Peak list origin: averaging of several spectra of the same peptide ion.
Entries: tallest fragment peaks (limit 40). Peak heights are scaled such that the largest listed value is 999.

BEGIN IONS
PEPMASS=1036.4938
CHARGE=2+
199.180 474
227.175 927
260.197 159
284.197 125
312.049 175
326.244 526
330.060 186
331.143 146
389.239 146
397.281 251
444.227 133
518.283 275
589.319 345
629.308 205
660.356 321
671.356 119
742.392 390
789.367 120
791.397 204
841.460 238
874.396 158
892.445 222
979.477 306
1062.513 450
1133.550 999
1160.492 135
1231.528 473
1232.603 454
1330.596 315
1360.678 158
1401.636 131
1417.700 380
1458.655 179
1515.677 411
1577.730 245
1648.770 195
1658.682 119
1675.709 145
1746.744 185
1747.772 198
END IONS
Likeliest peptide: IIVAC[+57.0215]GGAVAT[+79.9663]STMAAEEIK, probability 0.80; else IIVAC[+57.0215]GGAVATS[+79.9663]TMAAEEIK, probability 0.20
Localization is not certain.
From protein: PTS system galactitol-specific EIIB component (gatB, P37188) | Residues: 5-24 | Protein's organism: Escherichia coli
Peaks accounted for (best match):
y11-H3PO4	1133.550
b2	227.175
b3	326.244
a2	199.180
y11	1231.528
y10-H3PO4	1062.513
y15	1515.677
b8	742.392
y15-H3PO4	1417.700
y5	589.319
y6	660.356
y12	1330.596
y9	979.477
y4	518.283
b4	397.281
y16-H3PO4	1577.730
b9	841.460
y8	892.445
y7	791.397
y17 isotope	1747.772
y17-H3PO4	1648.770
y17	1746.744
y14	1458.655
y2	260.197
y14-H3PO4	1360.678
int VAC[+57.0215]	331.143
y3	389.239
y16	1675.709
y10	1160.492
int IVAC[+57.0215]	444.227
y13	1401.636
int IVA	284.197
y16-H3PO4++	789.367
b7	671.356
y16-NH3	1658.682

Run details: The biological material was derived from Escherichia coli. Tandem mass spectra were obtained by HCD.